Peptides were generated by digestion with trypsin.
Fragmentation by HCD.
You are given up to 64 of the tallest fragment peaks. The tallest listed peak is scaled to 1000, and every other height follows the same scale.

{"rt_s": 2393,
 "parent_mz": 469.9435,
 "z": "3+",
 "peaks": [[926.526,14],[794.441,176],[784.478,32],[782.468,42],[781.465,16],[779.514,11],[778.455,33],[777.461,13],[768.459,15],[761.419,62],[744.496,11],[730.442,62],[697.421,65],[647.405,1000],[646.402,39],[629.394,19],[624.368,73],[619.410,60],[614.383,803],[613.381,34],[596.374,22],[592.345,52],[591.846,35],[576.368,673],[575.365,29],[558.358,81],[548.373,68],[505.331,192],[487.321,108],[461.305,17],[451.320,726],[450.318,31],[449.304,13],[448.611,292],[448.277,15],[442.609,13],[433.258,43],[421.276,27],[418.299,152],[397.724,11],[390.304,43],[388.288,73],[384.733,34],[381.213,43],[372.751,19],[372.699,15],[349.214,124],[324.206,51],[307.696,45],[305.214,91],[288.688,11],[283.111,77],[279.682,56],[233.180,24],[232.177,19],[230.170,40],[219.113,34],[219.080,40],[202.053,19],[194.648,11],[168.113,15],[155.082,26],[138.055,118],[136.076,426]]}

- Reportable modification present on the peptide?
  Modified: yes (a TMTpro tag on the N-terminus, oxidation on M5 and a TMTpro tag on K7).

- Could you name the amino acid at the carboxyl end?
  It is lysine (K).

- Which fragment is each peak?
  {"y1+": 451.32, "y2+": 614.38, "y2++": 307.70, "y3+": 761.42, "y3++": 381.21, "b1+": 418.30, "b2+": 505.33, "b3+": 576.37, "b4+": 647.41, "b5+": 794.44, "y2-H2O+": 596.37, "y3-CH4SO+": 697.42, "y3-CH4SO++": 349.21, "y3-NH3++": 372.70, "y4-CH4SO+": 768.46, "y6-CH4SO+": 926.53, "b2-H2O+": 487.32, "b3-H2O+": 558.36, "b4-H2O+": 629.39, "b5-CH4SO+": 730.44, "a1+": 390.30, "a3+": 548.37, "a4+": 619.41, "parent-CH4SO+++": 448.61, "internal AM(ox)": 219.08, "imm Y": 136.08, "cleaved tag": 305.21}

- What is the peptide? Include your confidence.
  #1 (tmtpro)-ISAAM(ox)YK(tmtpro) - 99%